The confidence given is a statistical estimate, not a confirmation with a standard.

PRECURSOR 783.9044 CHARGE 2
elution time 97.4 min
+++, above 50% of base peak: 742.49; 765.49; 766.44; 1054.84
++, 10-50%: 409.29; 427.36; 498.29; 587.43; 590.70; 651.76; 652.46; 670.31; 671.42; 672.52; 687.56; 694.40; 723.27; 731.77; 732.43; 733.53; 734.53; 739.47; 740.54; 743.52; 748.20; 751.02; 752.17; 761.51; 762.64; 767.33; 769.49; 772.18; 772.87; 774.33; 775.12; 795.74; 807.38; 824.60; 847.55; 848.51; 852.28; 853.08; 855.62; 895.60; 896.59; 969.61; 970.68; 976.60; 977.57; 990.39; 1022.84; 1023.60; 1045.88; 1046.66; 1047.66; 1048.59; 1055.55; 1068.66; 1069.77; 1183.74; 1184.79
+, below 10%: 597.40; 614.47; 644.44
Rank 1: APDVDVNIAGPDAALK as its M+1 isotope
Estimated probability: 60%
Competing matches: APDVDVN(+0.98)IAGPDAALK (30%)
Either deamidation, or the instrument picked a heavier isotope.
Measured neutral mass: 1565.794 Da (M+1 peak)
Fragment assignments (first sequence):
498.29	b5
597.40	b6
614.47	y6
671.42	y7
672.52	y7 iso1
694.40	b7-NH3
742.49	y8
743.52	y8 iso1
748.20	y15^2
824.60	b8
855.62	y9
895.60	b9
896.59	b9 iso1
969.61	y10
970.68	y10 iso1
1068.66	y11
1069.77	y11 iso1
1183.74	y12
1184.79	y12 iso1

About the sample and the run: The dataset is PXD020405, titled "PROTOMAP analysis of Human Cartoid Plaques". The sample derives from Homo sapiens. Sample details: material: carotid atherosclerotic plaque tissue; clinical group: carotid atherosclerosis; method: SDS-PAGE in-gel tryptic digest, label-free LC-MS/MS; fraction: gel band 10. For digestion, trypsin was used. Fragment ions were generated by CID. Fragment tolerance: 0.5 m/z.